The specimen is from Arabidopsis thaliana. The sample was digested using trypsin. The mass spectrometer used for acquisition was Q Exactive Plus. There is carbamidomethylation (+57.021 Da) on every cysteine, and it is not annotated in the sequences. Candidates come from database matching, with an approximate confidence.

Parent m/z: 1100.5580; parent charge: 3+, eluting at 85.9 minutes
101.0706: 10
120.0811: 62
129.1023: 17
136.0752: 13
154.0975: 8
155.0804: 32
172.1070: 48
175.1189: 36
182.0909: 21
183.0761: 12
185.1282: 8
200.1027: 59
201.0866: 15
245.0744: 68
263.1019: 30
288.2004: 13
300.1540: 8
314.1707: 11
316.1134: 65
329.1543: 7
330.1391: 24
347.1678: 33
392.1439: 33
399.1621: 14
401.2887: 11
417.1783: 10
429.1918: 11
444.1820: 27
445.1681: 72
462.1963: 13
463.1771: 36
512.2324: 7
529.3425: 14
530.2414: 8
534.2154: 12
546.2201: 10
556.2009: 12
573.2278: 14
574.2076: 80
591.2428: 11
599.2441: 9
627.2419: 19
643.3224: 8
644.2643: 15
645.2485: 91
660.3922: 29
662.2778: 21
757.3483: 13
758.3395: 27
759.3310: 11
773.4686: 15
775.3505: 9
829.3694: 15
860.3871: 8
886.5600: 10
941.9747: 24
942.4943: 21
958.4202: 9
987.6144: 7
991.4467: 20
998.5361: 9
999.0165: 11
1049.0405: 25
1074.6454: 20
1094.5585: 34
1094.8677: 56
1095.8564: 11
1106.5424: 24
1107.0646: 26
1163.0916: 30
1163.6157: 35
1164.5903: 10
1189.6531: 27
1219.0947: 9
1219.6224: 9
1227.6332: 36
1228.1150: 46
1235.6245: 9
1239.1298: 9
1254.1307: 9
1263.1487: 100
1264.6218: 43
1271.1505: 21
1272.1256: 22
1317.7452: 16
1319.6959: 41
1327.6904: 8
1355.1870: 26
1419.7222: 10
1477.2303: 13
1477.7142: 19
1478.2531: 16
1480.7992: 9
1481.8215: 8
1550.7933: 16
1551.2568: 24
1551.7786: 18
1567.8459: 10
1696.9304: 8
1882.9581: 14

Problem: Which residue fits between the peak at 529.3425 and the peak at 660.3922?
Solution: They sit 131.0497 apart, and that matches methionine (M) (residue mass 131.0405).

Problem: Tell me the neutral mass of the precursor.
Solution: Result 3298.652 Da; calc: (m/z − 1.00728) × 3.

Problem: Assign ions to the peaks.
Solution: {"175.1189": "y(1)", "288.2004": "y(2)", "401.2887": "y(3)", "529.3425": "y(4)", "660.3922": "y(5)", "773.4686": "y(6)", "886.5600": "y(7)", "987.6144": "y(8)", "1074.6454": "y(9)", "1189.6531": "y(10)", "1317.7452": "y(11)", "1480.7992": "y(12)", "1567.8459": "y(13)", "1882.9581": "y(16)", "941.9747": "y(16) 2+", "998.5361": "y(17) 2+", "1049.0405": "y(18) 2+", "1106.5424": "y(19) 2+", "1163.0916": "y(20) 2+", "1227.6332": "y(21) 2+", "1263.1487": "y(22) 2+", "1319.6959": "y(23) 2+", "1355.1870": "y(24) 2+", "1419.7222": "y(25) 2+", "1477.2303": "y(26) 2+", "1550.7933": "y(27) 2+", "200.1027": "b(2)", "347.1678": "b(3)", "462.1963": "b(4)", "591.2428": "b(5)", "662.2778": "b(6)", "775.3505": "b(7)", "1219.0947": "y(21)-NH3 2+", "1254.1307": "y(22)-H2O 2+", "182.0909": "b(2)-H2O", "183.0761": "b(2)-NH3", "329.1543": "b(3)-H2O", "330.1391": "b(3)-NH3", "444.1820": "b(4)-H2O", "445.1681": "b(4)-NH3", "573.2278": "b(5)-H2O", "574.2076": "b(5)-NH3", "644.2643": "b(6)-H2O", "645.2485": "b(6)-NH3", "757.3483": "b(7)-H2O", "758.3395": "b(7)-NH3", "829.3694": "b(8)-NH3", "958.4202": "b(9)-NH3", "101.0706": "a(1)", "172.1070": "a(2)", "1094.5585": "precursor-H2O 3+", "1094.8677": "precursor-NH3 3+", "185.1282": "internal AI", "201.0866": "internal EA", "245.0744": "internal DE", "263.1019": "internal FD", "300.1540": "internal LGE", "314.1707": "internal EAI", "316.1134": "internal DEA", "392.1439": "internal FDE", "120.0811": "imm(F)", "136.0752": "imm(Y)"}

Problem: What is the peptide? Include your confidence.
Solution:
  QAFDEAIAELDTLGEESYKDSTLIMQLLR - 0.99

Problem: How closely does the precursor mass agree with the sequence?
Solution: m/z calculated: 1100.5499. Resulting error: +7.4 ppm.

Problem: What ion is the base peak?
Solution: The peak at m/z 1263.1487 is y(22) 2+: the last 22 residues (AELDTLGEESYKDSTLIMQLLR), charge 2+.

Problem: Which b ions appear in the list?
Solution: b2, b3, b4, b5, b6 and b7.

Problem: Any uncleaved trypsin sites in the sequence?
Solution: Yes; the enzyme missed 1, after K19.